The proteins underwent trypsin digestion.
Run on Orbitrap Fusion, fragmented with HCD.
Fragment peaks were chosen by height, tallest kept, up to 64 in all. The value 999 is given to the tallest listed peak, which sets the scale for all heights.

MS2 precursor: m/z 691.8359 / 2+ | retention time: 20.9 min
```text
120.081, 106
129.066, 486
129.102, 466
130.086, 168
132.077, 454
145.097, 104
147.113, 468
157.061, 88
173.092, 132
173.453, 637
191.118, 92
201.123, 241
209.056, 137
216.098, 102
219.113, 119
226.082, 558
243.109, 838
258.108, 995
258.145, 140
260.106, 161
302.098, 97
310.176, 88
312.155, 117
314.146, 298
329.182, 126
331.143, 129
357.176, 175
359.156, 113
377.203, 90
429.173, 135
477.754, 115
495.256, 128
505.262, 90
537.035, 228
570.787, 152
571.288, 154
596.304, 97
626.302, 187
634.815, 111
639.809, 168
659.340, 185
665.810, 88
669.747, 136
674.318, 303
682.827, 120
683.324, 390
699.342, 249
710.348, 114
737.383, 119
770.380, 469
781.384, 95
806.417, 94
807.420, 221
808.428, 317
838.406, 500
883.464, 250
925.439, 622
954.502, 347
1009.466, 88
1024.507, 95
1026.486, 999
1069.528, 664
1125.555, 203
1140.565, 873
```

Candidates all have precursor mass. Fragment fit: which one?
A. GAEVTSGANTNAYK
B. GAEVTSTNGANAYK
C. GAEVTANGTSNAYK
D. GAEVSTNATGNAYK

The answer is A, GAEVTSGANTNAYK. The number of matched b and y ions is 13 for A, 10 for B, 10 for C and 9 for D.

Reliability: 90%
Peak labels: 129.066 b2, 129.102 y1-18, 130.086 y1-17, 147.113 y1, 216.098 int(SGA), 243.109 int(GAN), 258.108 b3, 310.176 y2, 329.182 a4, 357.176 b4, 495.256 y4, 596.304 y5, 682.827 p-18^2, 683.324 p-17^2, 710.348 y6, 781.384 y7, 838.406 y8, 925.439 y9, 1009.466 y10-17, 1026.486 y10, 1125.555 y11